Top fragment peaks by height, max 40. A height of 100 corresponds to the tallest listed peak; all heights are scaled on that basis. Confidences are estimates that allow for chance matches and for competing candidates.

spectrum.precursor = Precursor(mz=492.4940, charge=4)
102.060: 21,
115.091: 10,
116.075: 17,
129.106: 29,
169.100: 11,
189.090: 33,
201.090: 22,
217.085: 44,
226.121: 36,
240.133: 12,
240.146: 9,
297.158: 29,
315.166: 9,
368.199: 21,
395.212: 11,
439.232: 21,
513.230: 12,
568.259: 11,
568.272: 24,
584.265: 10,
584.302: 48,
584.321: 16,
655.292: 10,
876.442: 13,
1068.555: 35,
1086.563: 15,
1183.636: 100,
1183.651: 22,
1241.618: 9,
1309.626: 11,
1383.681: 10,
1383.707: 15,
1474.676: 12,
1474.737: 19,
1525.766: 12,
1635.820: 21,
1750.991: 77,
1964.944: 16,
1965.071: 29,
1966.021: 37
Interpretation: SEPQAAAEPAEAKEGKEKP
Match probability: 90%
PTMs: none
Formula: C83H135N23O32
Error: -8.9 ppm
Intensity explained: 58%
Cleavages seen: 8 of 18
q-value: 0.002
Protein match: Brain acid soluble protein 1 (BASP1, P80723)
Taxon: Homo sapiens
Stretches of unproven order: S1-E2, P3-Q4, A10-K18
Explained peaks:
y1: 116.075
internal PA: 169.100
a2: 189.090
internal AE: 201.090
b2: 217.085
internal PQ: 226.121
internal PQA: 297.158
internal KEG: 315.166
y11 3+: 395.212
internal PQAAA: 439.232
b5: 513.230
internal PQAAAE: 568.272
b6: 584.265
y17 3+: 584.302
b7: 655.292
y10-H2O: 1068.555
y10: 1086.563
y11: 1183.636
y13: 1383.707
y15: 1525.766
y16-H2O: 1635.820

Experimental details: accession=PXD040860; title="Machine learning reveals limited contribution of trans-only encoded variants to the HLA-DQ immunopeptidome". The biological material was derived from Homo sapiens. Peptides analyzed as is, no protease digest. Instrument for these spectra: TripleTOF 5600.